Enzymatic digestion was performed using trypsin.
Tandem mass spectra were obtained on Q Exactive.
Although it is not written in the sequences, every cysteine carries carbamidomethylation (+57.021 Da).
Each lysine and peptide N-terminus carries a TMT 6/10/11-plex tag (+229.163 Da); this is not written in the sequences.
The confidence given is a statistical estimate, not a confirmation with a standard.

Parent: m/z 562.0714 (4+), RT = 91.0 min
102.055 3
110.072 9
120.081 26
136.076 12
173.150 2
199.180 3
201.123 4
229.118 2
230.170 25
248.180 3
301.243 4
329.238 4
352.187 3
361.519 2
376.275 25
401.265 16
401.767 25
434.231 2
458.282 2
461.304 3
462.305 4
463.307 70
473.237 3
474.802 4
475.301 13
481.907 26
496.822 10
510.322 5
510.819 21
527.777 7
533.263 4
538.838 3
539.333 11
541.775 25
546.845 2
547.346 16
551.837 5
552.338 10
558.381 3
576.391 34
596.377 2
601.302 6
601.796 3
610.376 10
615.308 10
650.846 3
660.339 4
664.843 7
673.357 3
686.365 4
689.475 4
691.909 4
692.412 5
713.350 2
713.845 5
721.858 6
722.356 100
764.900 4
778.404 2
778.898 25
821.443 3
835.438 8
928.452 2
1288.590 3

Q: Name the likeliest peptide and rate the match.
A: VESDREHFVDLLLSK
Confidence: 99%

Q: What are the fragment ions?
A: 376.275 [y1], 463.307 [y2], 576.391 [y3], 689.475 [y4], 329.238 [b1], 458.282 [b2], 660.339 [b4], 541.775 [b7^2], 361.519 [b7^3], 615.308 [b8^2], 664.843 [b9^2], 722.356 [b10^2], 481.907 [b10^3], 778.898 [b11^2], 835.438 [b12^2], 558.381 [y3-18], 928.452 [b6-17], 533.263 [b7-17^2], 713.350 [b10-18^2], 713.845 [b10-17^2], 301.243 [a1], 201.123 [internal LS], 229.118 [internal DL], 102.055 [E immonium], 110.072 [H immonium], 120.081 [F immonium], 230.170 [intact tag]

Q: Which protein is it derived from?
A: Alpha-1-acid glycoprotein (ORM1, Q3SZR3), residues 110 to 124 (not unique: other genes encoding it, 1).

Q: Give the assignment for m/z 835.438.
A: mz=835.438; ion=b12^2; description=the first 12 residues (VESDREHFVDLL), charge 2+